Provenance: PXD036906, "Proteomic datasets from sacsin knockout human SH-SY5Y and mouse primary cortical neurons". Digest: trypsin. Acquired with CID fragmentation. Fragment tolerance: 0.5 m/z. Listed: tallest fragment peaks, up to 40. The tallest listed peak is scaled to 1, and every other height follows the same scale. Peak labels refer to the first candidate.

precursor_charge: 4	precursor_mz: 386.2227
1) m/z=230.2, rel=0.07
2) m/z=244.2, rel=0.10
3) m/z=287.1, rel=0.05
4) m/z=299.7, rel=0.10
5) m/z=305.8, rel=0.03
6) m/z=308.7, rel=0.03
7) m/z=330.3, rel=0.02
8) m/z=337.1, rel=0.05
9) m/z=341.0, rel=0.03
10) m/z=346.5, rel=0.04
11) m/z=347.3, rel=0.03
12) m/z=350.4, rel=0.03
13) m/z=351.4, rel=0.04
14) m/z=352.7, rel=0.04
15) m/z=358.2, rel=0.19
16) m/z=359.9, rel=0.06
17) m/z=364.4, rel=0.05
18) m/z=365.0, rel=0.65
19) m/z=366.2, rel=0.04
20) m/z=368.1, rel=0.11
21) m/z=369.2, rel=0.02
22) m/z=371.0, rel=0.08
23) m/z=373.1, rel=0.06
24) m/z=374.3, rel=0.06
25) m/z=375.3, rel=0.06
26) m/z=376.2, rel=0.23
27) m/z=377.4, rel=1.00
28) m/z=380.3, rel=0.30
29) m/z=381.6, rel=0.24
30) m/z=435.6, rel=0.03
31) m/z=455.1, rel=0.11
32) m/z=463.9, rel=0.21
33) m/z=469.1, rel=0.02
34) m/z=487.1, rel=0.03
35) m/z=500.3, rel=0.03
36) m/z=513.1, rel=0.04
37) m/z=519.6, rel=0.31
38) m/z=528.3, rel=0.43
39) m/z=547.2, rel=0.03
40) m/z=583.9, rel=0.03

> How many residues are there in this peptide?
10 residues long.

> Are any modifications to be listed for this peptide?
Yes. Present: a TMT 6/10/11-plex tag on the N-terminus and a TMT 6/10/11-plex tag on K10.

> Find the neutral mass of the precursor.
Taking the proton mass 1.00728 off the m/z and then multiplying by 4 gives 1540.862 Da.

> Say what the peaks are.
y1 +K[+229.1629] = 376.2 | y6 2+ = 463.9 | y7 2+ +E = 528.3 | b1 +[+229.1629]-G = 287.1 | b2-H2O = 368.1 | a2 or y1-H2O = 358.2 | b2-H2O isotope = 369.2

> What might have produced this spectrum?
[+229.1629]-GVTEAHVDQK[+229.1629] (good, 95%)

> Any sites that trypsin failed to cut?
Zero.

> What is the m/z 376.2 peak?
The peak at m/z 376.2 belongs to y1, i.e. the last residue (K), charge 1+.

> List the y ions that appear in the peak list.
y1, y6 and y7.

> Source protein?
Glutamine amidotransferase-like class 1 domain-containing protein 3, mitochondrial (Gatd3, Q9D172), residues 222 to 231.